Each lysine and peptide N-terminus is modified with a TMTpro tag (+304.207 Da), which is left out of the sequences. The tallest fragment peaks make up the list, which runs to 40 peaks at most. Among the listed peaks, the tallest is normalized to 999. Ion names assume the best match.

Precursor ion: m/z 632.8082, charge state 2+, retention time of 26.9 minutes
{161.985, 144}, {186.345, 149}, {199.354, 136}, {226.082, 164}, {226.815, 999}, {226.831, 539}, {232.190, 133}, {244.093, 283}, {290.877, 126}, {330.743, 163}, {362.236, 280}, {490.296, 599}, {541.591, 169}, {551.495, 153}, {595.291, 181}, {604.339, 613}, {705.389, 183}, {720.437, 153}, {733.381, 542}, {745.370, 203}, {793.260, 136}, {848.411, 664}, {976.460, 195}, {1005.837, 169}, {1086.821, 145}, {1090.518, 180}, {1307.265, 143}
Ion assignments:
b1 +G 362.236
b2 +Q 490.296
b3 +N 604.339
b4 +E 733.381
b5 +D 848.411
b6 +Q 976.460
b7 +N 1090.518
a4 705.389
int NE-H2O 226.082
int NE 244.093
Hits: {"GQNEDQNVG": "near certain"}
Molecular formula: C44[13C]7H82N14[15N]2O21
Precursor error: +0.2 ppm
Intensity explained: 49%
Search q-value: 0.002
Observed mass: 1263.602 Da
Residues the ladder does not order: V8-G9

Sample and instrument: Enzymatic digestion was performed using trypsin. Recorded on Orbitrap Fusion Lumos.